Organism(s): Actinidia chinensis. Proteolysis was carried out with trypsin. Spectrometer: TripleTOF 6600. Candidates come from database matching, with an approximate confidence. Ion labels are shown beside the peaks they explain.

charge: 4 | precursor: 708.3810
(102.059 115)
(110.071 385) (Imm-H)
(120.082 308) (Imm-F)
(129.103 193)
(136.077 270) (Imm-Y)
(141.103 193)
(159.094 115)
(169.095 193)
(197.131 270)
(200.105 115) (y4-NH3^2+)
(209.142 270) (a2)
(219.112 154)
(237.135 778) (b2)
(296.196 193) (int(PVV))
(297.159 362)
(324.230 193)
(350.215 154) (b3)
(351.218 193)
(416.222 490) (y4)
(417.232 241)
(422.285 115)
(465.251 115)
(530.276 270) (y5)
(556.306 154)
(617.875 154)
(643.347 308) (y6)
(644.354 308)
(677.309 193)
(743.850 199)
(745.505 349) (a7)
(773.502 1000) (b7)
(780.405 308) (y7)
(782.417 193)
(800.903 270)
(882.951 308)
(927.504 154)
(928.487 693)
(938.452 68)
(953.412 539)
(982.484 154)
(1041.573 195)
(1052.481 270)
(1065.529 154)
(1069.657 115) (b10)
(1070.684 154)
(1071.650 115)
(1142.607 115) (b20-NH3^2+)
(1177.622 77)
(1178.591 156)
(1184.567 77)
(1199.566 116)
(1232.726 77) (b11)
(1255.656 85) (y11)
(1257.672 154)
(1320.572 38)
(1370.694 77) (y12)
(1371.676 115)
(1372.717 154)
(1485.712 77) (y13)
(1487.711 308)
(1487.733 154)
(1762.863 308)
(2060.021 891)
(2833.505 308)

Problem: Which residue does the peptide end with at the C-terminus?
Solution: That is arginine (R).

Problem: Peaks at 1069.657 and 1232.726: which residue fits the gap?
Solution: A residue mass of 163.063, that of tyrosine (Y), matches the observed gap of 163.069.

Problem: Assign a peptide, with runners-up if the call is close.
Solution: HVIKPVVPAQYLDDNTIFHLNPSGR [0.99]

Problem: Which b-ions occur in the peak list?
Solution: b2, b3, b7, b10 and b11.